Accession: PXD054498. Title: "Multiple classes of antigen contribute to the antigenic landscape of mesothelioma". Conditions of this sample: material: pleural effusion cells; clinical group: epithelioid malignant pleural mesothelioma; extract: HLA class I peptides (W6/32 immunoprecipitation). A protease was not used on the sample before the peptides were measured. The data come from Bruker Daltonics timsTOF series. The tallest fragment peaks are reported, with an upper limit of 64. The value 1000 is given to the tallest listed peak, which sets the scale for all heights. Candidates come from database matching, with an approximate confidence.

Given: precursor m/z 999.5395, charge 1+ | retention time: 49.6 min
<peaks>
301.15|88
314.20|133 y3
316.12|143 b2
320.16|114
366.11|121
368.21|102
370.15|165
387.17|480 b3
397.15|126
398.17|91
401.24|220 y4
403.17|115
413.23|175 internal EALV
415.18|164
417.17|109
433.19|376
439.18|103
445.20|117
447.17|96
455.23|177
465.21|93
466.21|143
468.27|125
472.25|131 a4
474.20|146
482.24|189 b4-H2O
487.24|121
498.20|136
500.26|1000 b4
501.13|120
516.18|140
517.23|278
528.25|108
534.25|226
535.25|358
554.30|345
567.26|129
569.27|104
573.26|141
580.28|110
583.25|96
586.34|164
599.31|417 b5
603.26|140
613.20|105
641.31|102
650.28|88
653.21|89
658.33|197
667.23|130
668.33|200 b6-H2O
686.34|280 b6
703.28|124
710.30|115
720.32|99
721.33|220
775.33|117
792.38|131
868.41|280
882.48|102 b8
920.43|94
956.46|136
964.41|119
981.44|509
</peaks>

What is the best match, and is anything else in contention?
1. WEALVSPVV - very strong, 99%